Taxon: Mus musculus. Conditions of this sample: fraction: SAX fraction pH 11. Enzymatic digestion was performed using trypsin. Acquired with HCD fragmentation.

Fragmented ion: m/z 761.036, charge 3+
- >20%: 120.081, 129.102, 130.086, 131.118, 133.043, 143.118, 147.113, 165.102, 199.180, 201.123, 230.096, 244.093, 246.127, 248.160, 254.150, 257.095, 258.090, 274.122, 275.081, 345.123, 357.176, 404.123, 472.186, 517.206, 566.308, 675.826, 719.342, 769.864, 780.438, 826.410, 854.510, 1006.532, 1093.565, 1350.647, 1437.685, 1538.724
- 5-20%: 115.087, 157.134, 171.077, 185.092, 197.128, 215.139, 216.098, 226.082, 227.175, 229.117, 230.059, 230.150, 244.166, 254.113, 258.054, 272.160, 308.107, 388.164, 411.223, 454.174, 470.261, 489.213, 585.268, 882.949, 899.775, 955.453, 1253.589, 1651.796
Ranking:
- IC(+57.02)NEILTSPC(+57.02)SPENRVYTK: 99%
Modified residues: carbamidomethylation on C2 and carbamidomethylation on C10
Molecular formula: C96H157N27O33S2
Explained intensity: 52%
Cleavages seen: 14 of 18
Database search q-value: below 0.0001
Source protein: Non-SMC condensin I complex, subunit G (Ncapg, E9PWG6)
Protein positions: 832-850
Neutral mass: 2280.086 Da
Order not shown by the fragments: I1-C2, P12-E13, N14-V16
Fragment matches: y1 at 147.113 | y2 at 248.160 | y3 at 411.223 | y6 at 780.438 | y8 at 1006.532 | y9 at 1093.565 | y10 at 1253.589 | y11 at 1350.647 | y11 2+ at 675.826 | y12 at 1437.685 | y12 2+ at 719.342 | y13 at 1538.724 | y13 2+ at 769.864 | y14 at 1651.796 | y14 2+ at 826.410 | y15 2+ at 882.949 | b2 at 274.122 | b3 at 388.164 | b4 at 517.206 | y1-H2O at 129.102 | y1-NH3 at 130.086 | y2-H2O at 230.150 | a2 at 246.127 | a4 at 489.213 | SPC(+57.02) internal at 345.123 | NEI internal at 357.176 | C(+57.02)NE internal at 404.123 | NEIL internal at 470.261 | imm(C(cam)) at 133.043